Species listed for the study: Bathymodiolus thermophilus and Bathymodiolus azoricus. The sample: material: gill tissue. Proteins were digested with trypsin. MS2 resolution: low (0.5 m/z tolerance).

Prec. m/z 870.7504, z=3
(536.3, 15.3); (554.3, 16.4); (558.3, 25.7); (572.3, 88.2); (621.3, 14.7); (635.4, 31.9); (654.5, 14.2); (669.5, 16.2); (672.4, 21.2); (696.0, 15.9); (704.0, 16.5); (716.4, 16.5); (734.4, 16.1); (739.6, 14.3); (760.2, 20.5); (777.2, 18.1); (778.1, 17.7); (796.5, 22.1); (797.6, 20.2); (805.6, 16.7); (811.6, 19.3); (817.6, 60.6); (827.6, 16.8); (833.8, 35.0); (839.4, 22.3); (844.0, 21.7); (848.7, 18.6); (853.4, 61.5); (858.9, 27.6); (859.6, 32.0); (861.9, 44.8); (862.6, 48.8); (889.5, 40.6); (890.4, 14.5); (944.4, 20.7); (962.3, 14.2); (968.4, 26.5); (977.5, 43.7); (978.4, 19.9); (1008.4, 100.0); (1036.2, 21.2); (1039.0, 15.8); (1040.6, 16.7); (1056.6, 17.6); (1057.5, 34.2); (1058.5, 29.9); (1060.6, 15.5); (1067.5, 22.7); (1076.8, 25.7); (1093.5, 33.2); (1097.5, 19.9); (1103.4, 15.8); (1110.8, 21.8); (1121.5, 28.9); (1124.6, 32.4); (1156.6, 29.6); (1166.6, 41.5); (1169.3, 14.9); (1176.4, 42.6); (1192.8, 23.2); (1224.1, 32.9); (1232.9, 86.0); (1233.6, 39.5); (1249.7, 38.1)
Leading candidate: TTANAGGVSNAIVESNFDGGLDEMIK, 90%
PTMs: none
Elemental formula: C109H176N30O42S
Explained intensity: 32%
Cleavages seen: 13 of 25
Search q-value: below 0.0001
Observed mass: 2609.229 Da
Marked peaks: 635.4 [y5]; 672.4 [b8]; 817.6 [b17++]; 833.8 [y15++]; 862.6 [y8]; 944.4 [b11]; 977.5 [y9]; 978.4 [y9 isotope]; 1040.6 [b12-NH3]; 1057.5 [b12]; 1076.8 [y21++]; 1110.8 [b23++]; 1124.6 [y10]; 1156.6 [b13]; 1169.3 [y23++]; 1176.4 [b24++]; 1232.9 [b25++]